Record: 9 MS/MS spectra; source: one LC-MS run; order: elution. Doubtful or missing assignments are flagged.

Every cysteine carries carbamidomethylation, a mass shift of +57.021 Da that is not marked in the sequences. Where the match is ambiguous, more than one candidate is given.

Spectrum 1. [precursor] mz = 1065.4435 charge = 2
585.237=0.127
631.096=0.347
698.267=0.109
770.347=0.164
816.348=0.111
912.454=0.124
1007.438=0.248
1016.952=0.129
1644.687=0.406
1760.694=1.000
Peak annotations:
mz,ion
585.24,y5
770.35,y7 +GK
1760.69,y15
Candidate peptides:
1) AQAVSEEEEEEEGKSSS(ph)PK (confidence 35%)
2) AQAVSEEEEEEEGKSS(ph)SPK (confidence 10%)
3) AQAVSEEEEEEEGKS(ph)SSPK (confidence 10%)
Same sequence; the site is what is uncertain.
Observed mass: 2128.872 Da

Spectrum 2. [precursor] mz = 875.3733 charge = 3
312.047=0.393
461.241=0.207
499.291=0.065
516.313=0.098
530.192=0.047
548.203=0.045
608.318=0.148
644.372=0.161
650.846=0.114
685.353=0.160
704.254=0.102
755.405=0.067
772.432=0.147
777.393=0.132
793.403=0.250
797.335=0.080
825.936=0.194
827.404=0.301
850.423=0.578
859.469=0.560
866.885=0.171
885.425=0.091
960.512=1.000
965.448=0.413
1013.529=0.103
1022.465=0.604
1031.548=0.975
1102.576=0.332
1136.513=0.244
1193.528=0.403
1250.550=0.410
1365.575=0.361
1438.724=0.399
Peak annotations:
mz,ion
516.31,y4
644.37,y5 +Q
772.43,y6 +Q
859.47,y7 +S
960.51,y8 +T
1031.55,y9 +A
1102.58,y10 +A
650.85,y12++ +PT
548.20,b5
499.29,y4-NH3
755.41,y6-NH3
1013.53,y9-H2O
685.35,y13-H3PO4++
530.19,b5-H2O
704.25,b7-H2O
Candidate peptides:
1) MAEESSSSSSSSS(ph)PTAATSQQQQLK (confidence 60%)
2) MAEESSSSSSSS(ph)SPTAATSQQQQLK (confidence 5%)
Same sequence; the site is what is uncertain.
Observed mass: 2623.098 Da

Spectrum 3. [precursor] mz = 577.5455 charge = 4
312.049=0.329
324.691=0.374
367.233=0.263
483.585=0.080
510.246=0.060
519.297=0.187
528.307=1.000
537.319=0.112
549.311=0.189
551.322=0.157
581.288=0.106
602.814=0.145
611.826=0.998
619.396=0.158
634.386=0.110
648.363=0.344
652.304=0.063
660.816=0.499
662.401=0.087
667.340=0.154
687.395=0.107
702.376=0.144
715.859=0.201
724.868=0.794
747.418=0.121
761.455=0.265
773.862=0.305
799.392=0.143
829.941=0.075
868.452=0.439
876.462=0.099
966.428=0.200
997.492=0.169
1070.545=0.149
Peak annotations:
mz,ion
702.38,y6
966.43,y8 +PS(ph)
660.82,y11++ +PKE
773.86,y13++ +PE
551.32,b5
648.36,b6 +P
324.69,b6++
761.46,b7 +I
868.45,y8-H3PO4
997.49,y9-H3PO4
611.83,y11-H3PO4++
652.30,y11-NH3++
724.87,y13-H3PO4++
829.94,y15-H3PO4++
Candidate peptides:
1) VPKPEPIPEPKEPS(ph)PEKNSK (confidence 85%)
Matched intensity: 56%
Observed mass: 2306.153 Da

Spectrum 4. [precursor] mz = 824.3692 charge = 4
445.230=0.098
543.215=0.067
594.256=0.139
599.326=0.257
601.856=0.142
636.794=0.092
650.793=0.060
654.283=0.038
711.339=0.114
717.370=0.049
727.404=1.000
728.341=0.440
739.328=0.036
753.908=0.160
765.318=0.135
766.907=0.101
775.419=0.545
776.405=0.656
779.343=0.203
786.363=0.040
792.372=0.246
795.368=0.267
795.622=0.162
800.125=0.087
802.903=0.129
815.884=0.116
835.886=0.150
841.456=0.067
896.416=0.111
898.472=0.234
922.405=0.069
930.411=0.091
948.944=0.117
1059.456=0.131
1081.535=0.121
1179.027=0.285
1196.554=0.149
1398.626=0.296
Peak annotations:
mz,ion
599.33,y5
841.46,y7 +IE
898.47,y8 +G
654.28,b6
594.26,b10++
650.79,b11++ +I
779.34,b13++ +EQ
835.89,b14++ +L
711.34,y6-NH3
1081.54,y10-H3PO4
1196.55,y11-H3PO4
1398.63,y13-H3PO4
948.94,y17-H3PO4++
765.32,b7-H2O
Candidate peptides:
1) HSDEGKEFEQIEQLKSDDS(ph)NGIENNVPR (confidence 85%)
Matched intensity: 29%
Observed mass: 3293.448 Da

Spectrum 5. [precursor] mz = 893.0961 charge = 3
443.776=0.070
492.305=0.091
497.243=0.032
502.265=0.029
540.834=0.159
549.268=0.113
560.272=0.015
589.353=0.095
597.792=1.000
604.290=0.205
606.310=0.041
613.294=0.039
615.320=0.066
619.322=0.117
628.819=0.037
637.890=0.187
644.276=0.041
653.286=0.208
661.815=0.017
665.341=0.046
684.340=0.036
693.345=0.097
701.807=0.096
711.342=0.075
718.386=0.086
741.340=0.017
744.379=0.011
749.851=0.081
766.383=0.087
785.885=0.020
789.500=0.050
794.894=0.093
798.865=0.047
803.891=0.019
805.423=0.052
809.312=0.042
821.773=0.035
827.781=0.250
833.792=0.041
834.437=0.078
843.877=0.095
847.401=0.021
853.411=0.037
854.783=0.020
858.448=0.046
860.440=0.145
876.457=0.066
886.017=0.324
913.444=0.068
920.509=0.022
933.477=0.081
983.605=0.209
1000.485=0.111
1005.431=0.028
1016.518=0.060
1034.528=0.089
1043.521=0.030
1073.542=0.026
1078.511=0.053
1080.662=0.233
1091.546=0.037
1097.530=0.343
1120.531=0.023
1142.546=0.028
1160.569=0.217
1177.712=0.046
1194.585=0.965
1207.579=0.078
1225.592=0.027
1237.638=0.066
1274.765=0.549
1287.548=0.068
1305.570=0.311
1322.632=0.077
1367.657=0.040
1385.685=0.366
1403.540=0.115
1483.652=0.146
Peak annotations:
mz,ion
789.50,y7
443.78,y8++ +P
983.61,y9 +P
492.31,y9++
1080.66,y10 +P
540.83,y10++
1177.71,y11 +P
589.35,y11++
1274.77,y12 +P
637.89,y12++
886.02,y16++
1403.54,b11
920.51,y17-H3PO4++
809.31,b7-H3PO4
1305.57,b11-H3PO4
653.29,b11-H3PO4++
701.81,b12-H3PO4++
798.87,b14-H3PO4++
847.40,b15-H3PO4++
860.44,parent-H3PO4+++
Candidate peptides:
1) RLS(ph)SSES(ph)PQRDPPPPPPPPPLLR (confidence 30%)
2) RLSS(ph)SES(ph)PQRDPPPPPPPPPLLR (confidence 30%)
3) RLSSS(ph)ES(ph)PQRDPPPPPPPPPLLR (confidence 25%)
Same sequence; the site is what is uncertain.
Observed mass: 2676.266 Da

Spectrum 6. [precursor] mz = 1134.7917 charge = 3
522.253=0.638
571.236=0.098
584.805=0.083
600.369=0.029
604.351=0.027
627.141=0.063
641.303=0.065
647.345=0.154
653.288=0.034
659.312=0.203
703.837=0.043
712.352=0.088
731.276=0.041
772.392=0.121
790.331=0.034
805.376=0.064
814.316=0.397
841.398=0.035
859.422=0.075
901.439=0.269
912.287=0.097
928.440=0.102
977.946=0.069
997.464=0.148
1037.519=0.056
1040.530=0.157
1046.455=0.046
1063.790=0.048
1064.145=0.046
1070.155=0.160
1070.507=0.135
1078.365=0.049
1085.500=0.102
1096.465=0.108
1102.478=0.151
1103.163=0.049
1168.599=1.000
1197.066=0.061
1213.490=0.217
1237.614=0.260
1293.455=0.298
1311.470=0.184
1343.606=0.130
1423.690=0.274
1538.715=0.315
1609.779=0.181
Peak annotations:
mz,ion
522.25,y4
659.31,y5 +H
772.39,y6 +L
901.44,y7 +E
1168.60,y10 +PGL
584.81,y10++
1046.46,y18++
731.28,b6
912.29,b7 +T(ph)
1311.47,b11
641.30,y5-H2O
1237.61,y11-H3PO4
1423.69,y12-H3PO4
712.35,y12-H3PO4++
1538.72,y13-H3PO4
1609.78,y14-H3PO4
805.38,y14-H3PO4++
997.46,y18-H3PO4++
1197.07,y22-H3PO4++
814.32,b7-H3PO4
1078.37,b9-H2O
1213.49,b11-H3PO4
1293.46,b11-H2O
571.24,int(PSAEAD)
647.35,int(PGLELH)
Candidate peptides:
1) CDDSPRT(ph)PSNTPSAEADWS(ph)PGLELHPDYK (confidence 75%)
2) CDDS(ph)PRTPSNTPSAEADWS(ph)PGLELHPDYK (confidence 15%)
Same sequence; the site is what is uncertain.
Observed mass: 3401.353 Da

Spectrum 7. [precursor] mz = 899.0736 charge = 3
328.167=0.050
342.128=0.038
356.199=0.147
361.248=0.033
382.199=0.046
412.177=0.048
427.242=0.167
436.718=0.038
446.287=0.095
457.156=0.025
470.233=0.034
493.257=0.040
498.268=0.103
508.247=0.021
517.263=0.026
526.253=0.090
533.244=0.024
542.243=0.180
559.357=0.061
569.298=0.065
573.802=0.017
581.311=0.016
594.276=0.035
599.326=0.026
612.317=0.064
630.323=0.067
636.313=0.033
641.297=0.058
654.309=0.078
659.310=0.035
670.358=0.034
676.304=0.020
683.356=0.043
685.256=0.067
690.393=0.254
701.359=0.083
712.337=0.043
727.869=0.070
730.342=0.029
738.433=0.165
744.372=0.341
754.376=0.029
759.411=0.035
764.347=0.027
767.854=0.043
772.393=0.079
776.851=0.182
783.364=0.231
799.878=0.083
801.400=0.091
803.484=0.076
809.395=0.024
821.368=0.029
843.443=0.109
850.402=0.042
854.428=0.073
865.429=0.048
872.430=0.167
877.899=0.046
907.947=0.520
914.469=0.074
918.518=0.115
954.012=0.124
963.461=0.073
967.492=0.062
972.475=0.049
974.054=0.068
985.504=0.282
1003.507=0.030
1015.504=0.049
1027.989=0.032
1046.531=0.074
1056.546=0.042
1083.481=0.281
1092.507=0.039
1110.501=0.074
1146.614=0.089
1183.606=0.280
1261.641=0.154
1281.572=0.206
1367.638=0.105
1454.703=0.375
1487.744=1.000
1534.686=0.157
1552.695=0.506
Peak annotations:
mz,ion
559.36,y5
690.39,y6 +M
803.48,y7 +I
918.52,y8 +D
1146.61,y10 +DL
573.80,y10++
1261.64,y11 +D
1487.74,y13 +PE
744.37,y13++
907.95,y16++ +PTE
972.48,y17++ +E
799.88,y14-H2O++
850.40,y15-H2O++
963.46,y17-H2O++
1027.99,y18-NH3++
526.25,b5-H3PO4
654.31,b6-H3PO4
783.36,b7-H3PO4
1110.50,b10-H3PO4
342.13,int(PED)
457.16,int(PEDD)
Candidate peptides:
1) IES(ph)DVQEPTEPEDDLDIMLGNKK (confidence 90%)
Matched intensity: 37%
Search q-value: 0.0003
Observed mass: 2694.199 Da

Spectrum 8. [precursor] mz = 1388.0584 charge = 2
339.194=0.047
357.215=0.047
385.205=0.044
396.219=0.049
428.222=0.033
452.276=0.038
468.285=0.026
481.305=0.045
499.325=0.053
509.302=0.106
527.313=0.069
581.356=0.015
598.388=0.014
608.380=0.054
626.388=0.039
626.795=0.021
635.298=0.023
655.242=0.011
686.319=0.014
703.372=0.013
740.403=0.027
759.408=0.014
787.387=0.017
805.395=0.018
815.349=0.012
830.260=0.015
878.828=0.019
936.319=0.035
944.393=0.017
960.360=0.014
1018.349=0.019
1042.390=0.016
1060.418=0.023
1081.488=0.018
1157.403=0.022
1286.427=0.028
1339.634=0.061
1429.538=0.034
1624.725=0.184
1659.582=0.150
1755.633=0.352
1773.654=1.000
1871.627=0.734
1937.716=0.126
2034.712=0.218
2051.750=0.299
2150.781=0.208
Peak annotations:
mz,ion
655.24,y5
1042.39,y8 +EEE
1157.40,y9 +D
1286.43,y10 +E
1659.58,y13 +DEE
1871.63,y15 +PD
936.32,y15++
2034.71,y16 +Y
357.22,b4
527.31,b6 +GL
626.39,b7 +V
428.22,y4-H3PO4
686.32,y6-H3PO4
815.35,y7-H3PO4
944.39,y8-H3PO4
1773.65,y15-H3PO4
2051.75,y17-H3PO4
2150.78,y18-H3PO4
396.22,b5-H2O
509.30,b6-H2O
608.38,b7-H2O
499.33,a6
598.39,a7
Candidate peptides:
1) GSLVGLVDYPDDEEEDEEEESS(ph)PR (confidence 80%)
2) GSLVGLVDYPDDEEEDEEEES(ph)SPR (confidence 20%)
Same sequence; the site is what is uncertain.
Observed mass: 2774.102 Da

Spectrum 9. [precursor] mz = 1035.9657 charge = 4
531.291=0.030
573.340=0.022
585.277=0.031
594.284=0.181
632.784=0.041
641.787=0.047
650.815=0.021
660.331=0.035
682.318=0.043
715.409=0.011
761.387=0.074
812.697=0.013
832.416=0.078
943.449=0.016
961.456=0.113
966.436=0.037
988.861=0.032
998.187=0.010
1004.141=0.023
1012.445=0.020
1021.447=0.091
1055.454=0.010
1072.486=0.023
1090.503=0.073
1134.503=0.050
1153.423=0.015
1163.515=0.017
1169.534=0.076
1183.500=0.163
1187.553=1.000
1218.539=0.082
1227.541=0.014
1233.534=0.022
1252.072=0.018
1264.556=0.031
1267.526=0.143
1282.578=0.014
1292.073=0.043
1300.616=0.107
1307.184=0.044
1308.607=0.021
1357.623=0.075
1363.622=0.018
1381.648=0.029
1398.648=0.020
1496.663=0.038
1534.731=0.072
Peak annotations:
mz,ion
660.33,y6
761.39,y7 +T
832.42,y8 +A
961.46,y9 +E
1090.50,y10 +E
1187.55,y11 +P
594.28,y11++
1300.62,y12 +L
650.82,y12++
1534.73,y14 +SF
1252.07,y22++
531.29,b6
715.41,b8 +AL
943.45,y9-H2O
1072.49,y10-H2O
1169.53,y11-H2O
585.28,y11-H2O++
1012.45,y18-NH3++
573.34,int(PPPPAL)
Candidate peptides:
1) AAPPPPALT(ph)PDSQTVDSSCKT(ph)PEVSFLPEEATEEAGVR (confidence 25%)
2) AAPPPPALT(ph)PDSQTVDSS(ph)CKTPEVSFLPEEATEEAGVR (confidence 10%)
3) AAPPPPALT(ph)PDSQTVDS(ph)SCKTPEVSFLPEEATEEAGVR (confidence 10%)
4) AAPPPPALTPDS(ph)QTVDSSCKT(ph)PEVSFLPEEATEEAGVR (confidence 5%)
Same sequence; the site is what is uncertain.
Observed mass: 4139.834 Da

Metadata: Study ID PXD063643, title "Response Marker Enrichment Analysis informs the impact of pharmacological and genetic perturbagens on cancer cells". The sample originates from Homo sapiens. Conditions of this sample: strain: P31/FUJ; material: acute myeloid leukaemia cell line cells; health: acute myeloid leukaemia; treatment: cytarabine; dose: 2 µM; time: 24 h; extract: phosphopeptide enrichment (TiO2). Digestion: trypsin. MS used: Q Exactive.